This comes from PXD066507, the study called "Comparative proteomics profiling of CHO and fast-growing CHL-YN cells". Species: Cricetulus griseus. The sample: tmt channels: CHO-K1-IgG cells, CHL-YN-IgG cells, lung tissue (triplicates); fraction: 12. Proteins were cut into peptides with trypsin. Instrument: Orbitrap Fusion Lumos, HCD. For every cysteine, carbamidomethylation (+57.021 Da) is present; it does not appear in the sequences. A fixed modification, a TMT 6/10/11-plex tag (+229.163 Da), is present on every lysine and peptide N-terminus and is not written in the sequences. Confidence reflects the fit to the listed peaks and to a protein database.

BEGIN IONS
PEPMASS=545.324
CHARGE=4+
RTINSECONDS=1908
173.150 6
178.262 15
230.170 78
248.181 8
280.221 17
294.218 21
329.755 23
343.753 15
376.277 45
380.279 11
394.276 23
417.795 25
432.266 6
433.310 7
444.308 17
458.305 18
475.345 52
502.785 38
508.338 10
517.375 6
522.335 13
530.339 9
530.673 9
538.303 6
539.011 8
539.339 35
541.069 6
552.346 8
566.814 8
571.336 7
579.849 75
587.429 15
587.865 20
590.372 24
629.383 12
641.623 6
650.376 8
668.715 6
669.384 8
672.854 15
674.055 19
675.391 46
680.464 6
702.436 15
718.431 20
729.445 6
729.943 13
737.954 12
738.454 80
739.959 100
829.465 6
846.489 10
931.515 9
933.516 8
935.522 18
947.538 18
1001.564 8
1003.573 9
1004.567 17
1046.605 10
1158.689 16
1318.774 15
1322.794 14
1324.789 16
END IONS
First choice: KMGNDAGPDTKK
Reliability: almost certain, 99%
Runners-up: none
Monoisotopic mass: 2177.2650 Da | From protein: ATP-dependent RNA helicase (Ddx18, A0A9J7JSD0) | Position in protein: 114-125 | Protein's organism: Cricetulus griseus | Residues whose order the peaks leave open: M2-D5, P8-D9, T10-K11
Peak labels: [(376.277, "y1"), (417.795, "y3^2"), (552.346, "y6^2"), (587.865, "y7^2"), (587.429, "b1"), (294.218, "b1^2"), (1004.567, "b5"), (502.785, "b5^2"), (538.303, "b6^2"), (566.814, "b7^2"), (672.854, "b9^2"), (541.069, "p-NH3^4"), (230.170, "cleaved tag")]
Probable second peptide in the scan: KVTQQDVK, charge 3, m/z 545.01; its peaks: y2 475.345, y3 590.372, y4 718.431, y5 846.489, y6 947.538, y7 1046.605, b6 1158.689